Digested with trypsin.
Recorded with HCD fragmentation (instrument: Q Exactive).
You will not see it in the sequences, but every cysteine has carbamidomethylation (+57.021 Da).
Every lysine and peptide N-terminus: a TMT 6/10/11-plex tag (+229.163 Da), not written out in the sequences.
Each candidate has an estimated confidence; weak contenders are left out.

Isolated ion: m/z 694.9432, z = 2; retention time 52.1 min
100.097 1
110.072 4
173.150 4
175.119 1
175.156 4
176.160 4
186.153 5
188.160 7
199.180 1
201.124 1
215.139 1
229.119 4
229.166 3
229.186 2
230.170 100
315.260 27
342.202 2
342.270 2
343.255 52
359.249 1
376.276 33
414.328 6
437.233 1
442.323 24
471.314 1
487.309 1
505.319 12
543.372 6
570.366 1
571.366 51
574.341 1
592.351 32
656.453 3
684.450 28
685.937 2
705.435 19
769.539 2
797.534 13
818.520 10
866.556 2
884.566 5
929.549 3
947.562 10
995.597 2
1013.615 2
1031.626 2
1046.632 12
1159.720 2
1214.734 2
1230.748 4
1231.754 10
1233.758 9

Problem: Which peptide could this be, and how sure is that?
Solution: {"LVEIISEK": "90%", "LVELISEK": "10%"}

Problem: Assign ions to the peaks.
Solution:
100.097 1 unknown
110.072 4 unknown
173.150 4 unknown
175.119 1 unknown
175.156 4 unknown
176.160 4 unknown
186.153 5 unknown
188.160 7 unknown
199.180 1 unknown
201.124 1 int(IS)
215.139 1 unknown
229.119 4 int(VE)
229.166 3 unknown
229.186 2 unknown
230.170 100 intact tag
315.260 27 a1
342.202 2 int(VEI)
342.270 2 unknown
343.255 52 b1
359.249 1 y1-NH3
376.276 33 y1
414.328 6 a2
437.233 1 unknown
442.323 24 b2
471.314 1 unknown
487.309 1 y2-H2O
505.319 12 y2
543.372 6 a3
570.366 1 unknown
571.366 51 b3
574.341 1 y3-H2O
592.351 32 y3
656.453 3 a4
684.450 28 b4
685.937 2 precursor-H2O 2+
705.435 19 y4
769.539 2 a5
797.534 13 b5
818.520 10 y5
866.556 2 b6-H2O
884.566 5 b6
929.549 3 y6-H2O
947.562 10 y6
995.597 2 b7-H2O
1013.615 2 b7
1031.626 2 unknown
1046.632 12 y7
1159.720 2 unknown
1214.734 2 unknown
1230.748 4 unknown
1231.754 10 unknown
1233.758 9 unknown

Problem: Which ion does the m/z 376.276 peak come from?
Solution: m/z 376.276, ion y1, the last residue (K), charge 1+.